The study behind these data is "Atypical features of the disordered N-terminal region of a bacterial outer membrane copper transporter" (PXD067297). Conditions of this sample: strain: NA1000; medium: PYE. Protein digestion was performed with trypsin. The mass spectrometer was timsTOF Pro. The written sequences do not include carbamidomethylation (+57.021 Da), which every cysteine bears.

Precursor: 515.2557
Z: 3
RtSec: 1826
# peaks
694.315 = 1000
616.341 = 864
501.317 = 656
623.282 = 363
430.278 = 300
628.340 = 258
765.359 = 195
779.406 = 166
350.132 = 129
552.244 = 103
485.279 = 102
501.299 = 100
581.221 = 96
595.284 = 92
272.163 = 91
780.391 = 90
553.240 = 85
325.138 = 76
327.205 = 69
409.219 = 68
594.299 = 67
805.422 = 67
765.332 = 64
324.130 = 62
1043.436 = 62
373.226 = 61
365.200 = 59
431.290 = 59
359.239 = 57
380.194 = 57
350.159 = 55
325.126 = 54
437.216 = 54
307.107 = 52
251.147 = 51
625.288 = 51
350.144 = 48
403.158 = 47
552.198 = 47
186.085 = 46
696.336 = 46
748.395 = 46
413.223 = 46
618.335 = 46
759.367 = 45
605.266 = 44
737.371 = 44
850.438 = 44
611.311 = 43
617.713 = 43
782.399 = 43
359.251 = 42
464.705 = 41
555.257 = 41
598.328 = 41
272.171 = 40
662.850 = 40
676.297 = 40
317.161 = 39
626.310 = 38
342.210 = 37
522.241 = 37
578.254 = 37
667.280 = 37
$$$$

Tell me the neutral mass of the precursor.
In daltons, 1542.745, from (m/z − 1.00728) × 3.

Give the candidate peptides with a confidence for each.
  DAHIDAAAYDAALAR - confident, 99%

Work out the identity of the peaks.
b3 (324.13), int AALA (327.21), y3-NH3 (342.21), int AYD (350.13), y3 (359.24), a4 (409.22), y4 (430.28), b4 (437.22), b9^2+ (464.71), y5 (501.32), b5 (552.24), a6 (595.28), y6-H2O (598.33), b6-H2O (605.27), y6 (616.34), b6 (623.28), b7-H2O (676.30), b7 (694.32), b8 (765.36), y7 (779.41), y8 (850.44), b10 (1043.44)